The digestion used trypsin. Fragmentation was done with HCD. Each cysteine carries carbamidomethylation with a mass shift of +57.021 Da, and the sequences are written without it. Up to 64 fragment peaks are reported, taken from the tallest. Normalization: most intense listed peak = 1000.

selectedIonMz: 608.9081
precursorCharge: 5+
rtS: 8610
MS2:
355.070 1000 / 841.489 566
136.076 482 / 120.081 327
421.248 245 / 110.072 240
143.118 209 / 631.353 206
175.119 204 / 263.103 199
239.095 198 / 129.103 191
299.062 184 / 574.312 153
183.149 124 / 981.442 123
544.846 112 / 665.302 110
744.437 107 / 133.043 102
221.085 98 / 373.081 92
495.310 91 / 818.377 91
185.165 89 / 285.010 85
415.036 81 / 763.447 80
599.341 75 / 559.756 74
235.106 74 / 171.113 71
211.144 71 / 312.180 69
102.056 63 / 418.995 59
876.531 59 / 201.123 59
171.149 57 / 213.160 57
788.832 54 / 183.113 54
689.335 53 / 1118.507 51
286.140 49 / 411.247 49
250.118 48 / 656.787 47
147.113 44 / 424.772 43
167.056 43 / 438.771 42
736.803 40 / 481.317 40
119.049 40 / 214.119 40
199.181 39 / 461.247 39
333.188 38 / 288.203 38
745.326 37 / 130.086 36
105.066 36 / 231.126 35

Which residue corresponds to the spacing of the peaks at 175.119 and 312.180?
Measured gap 137.061 versus residue mass 137.059: a match to histidine (H).

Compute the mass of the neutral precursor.
3039.504 Da [(m/z − 1.00728) × 5].

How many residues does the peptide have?
25 amino acid residues.

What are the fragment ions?
175.119 [y1 +R]; 312.180 [y2 +H]; 411.247 [y3 +V]; 574.312 [y4 +Y]; 689.335 [y5 +D]; 818.377 [y6 +E]; 981.442 [y7 +Y]; 1118.507 [y8 +H]; 559.756 [y8++]; 665.302 [y10++ +PN]; 745.326 [y11++ +C]; 788.832 [y12++ +S]; 171.113 [b2 +GL]; 286.140 [b3 +D]; 763.447 [b7]; 876.531 [b8 +I]; 438.771 [b8++]; 495.310 [b9++ +L]; 544.846 [b10++ +V]; 656.787 [y10-NH3++]; 736.803 [y11-NH3++]; 143.118 [a2]; 102.056 [imm. E]; 110.072 [imm. H]; 133.043 [imm. C(cam)]; 136.076 [imm. Y]

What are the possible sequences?
1) GLDVKHLILVVNYSCPNHYEDYVHR - high, 99%
Likely co-fragmented peptide: FDIPLGLQGTR/2 at m/z 608.84, with 263.103 [b2]; 333.188 [y3]; 461.247 [y4]; 631.353 [y6]; 744.437 [y7]; 841.489 [y8]